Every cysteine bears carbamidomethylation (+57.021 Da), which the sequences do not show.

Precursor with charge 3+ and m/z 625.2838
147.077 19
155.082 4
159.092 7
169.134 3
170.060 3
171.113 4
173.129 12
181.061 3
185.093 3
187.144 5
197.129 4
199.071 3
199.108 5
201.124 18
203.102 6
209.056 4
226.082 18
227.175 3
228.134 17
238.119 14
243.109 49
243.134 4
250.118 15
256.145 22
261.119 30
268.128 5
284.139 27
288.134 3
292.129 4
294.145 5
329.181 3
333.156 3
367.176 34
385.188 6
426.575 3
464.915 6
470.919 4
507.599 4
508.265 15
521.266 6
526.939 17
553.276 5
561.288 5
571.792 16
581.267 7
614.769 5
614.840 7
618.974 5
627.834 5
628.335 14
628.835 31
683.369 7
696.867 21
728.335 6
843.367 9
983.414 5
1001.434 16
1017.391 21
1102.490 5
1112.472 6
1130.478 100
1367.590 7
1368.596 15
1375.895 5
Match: IGGDTHFDSAEPWTVQN 0.99
Chemical formula: C82H116N22O29
Mass error: +0.9 ppm
Share of listed intensity explained: 41%
Cleavages seen: 8 of 16
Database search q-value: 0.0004
Source protein: Matrix metalloproteinase-14 (Mmp14, P53690)
Residues: 209-225
Neutral mass: 1872.830 Da
Assigned peaks:
147.077 19 unassigned
155.082 4 unassigned
159.092 7 imm. W
169.134 3 unassigned
170.060 3 unassigned
171.113 4 b2
173.129 12 unassigned
181.061 3 unassigned
185.093 3 unassigned
187.144 5 unassigned
197.129 4 unassigned
199.071 3 unassigned
199.108 5 unassigned
201.124 18 unassigned
203.102 6 unassigned
209.056 4 unassigned
226.082 18 unassigned
227.175 3 unassigned
228.134 17 b3
238.119 14 unassigned
243.109 49 y2-H2O
243.134 4 unassigned
250.118 15 unassigned
256.145 22 unassigned
261.119 30 y2
268.128 5 unassigned
284.139 27 unassigned
288.134 3 unassigned
292.129 4 unassigned
294.145 5 unassigned
329.181 3 internal-TVQ
333.156 3 unassigned
367.176 34 internal-PWT-H2O
385.188 6 internal-PWT
426.575 3 unassigned
464.915 6 unassigned
470.919 4 unassigned
507.599 4 unassigned
508.265 15 unassigned
521.266 6 unassigned
526.939 17 unassigned
553.276 5 a6
561.288 5 unassigned
571.792 16 unassigned
581.267 7 b6
614.769 5 unassigned
614.840 7 unassigned
618.974 5 unassigned
627.834 5 unassigned
628.335 14 unassigned
628.835 31 unassigned
683.369 7 unassigned
696.867 21 unassigned
728.335 6 b7
843.367 9 b8
983.414 5 b10-H2O
1001.434 16 b10
1017.391 21 unassigned
1102.490 5 unassigned
1112.472 6 b11-H2O
1130.478 100 b11
1367.590 7 unassigned
1368.596 15 unassigned
1375.895 5 unassigned

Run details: The study identifies MHC class II peptides from Francisella tularensis presented by mouse bone marrow-derived dendritic cells infected with the LVS strain or its dsbA deletion mutant, with lipopolysaccharide-stimulated uninfected cells as controls. It also compares the proteomes of in vitro cultured LVS and LVS dsbA mutant bacteria by label-free quantitation. The peptides under study were measured in the absence of a protease digestion step. The spectra were recorded on Q Exactive.